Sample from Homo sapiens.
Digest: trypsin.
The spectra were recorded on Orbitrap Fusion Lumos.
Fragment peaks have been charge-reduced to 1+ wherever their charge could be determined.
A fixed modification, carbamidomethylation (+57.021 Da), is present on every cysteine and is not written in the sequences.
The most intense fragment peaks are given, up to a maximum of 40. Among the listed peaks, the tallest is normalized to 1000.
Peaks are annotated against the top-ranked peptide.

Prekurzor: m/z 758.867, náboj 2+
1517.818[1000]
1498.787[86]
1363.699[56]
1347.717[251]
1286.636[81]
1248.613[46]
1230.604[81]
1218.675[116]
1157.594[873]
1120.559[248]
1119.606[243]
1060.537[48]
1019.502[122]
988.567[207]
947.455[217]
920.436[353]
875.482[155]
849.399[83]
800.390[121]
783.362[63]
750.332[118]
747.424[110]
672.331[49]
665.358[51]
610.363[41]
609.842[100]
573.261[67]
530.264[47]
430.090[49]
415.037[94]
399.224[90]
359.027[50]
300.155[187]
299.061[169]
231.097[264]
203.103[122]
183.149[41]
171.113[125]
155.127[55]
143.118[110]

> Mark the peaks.
155.127 (y1 +K(+8.01)), 573.261 (y5), 672.331 (y6 +V), 800.390 (y7 +Q), 947.455 (y8 +F), 1060.537 (y9 +L), 1157.594 (y10 +P), 1286.636 (y11 +E), 231.097 (b2 +TE), 783.362 (y7-NH3), 203.103 (a2)

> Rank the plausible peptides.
{"TEEPLFQVEDSSK(+8.01)": 0.99}

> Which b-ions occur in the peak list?
b2.